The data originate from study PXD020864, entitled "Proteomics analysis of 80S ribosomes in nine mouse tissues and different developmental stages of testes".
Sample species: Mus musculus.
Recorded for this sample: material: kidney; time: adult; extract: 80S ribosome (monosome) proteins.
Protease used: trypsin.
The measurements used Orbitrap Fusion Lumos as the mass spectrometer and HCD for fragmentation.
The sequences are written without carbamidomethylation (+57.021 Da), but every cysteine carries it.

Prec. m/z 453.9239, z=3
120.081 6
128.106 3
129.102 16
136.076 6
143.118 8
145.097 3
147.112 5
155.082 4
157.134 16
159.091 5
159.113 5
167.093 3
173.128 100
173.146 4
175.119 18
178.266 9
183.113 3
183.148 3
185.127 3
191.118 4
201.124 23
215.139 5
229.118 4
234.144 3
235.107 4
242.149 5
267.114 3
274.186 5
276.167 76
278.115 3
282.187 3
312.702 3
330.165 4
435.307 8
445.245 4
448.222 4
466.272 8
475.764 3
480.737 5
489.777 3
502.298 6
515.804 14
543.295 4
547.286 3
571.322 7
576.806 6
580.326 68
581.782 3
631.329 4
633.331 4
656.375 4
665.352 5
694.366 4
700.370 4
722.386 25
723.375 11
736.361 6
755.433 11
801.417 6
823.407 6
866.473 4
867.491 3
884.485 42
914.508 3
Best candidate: SIEVLTLRGDTR
Posterior probability: 99%
Not ruled out: -
Mass error: -1.4 ppm
Bonds covered: 6 of 11
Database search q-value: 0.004
Neutral mass: 1358.750 Da
Stretches of unproven order: S1-I2, L5-R8, G9-D10
Peak assignments: 173.128 a2; 175.119 y1; 183.113 b2-18; 201.124 b2; 215.139 int(LT); 229.118 int(EV); 276.167 y2; 330.165 b3; 448.222 y4; 466.272 y8^2; 515.804 y9^2; 571.322 y10-18^2; 580.326 y10^2; 700.370 y6-17; 801.417 y7-17; 914.508 y8-17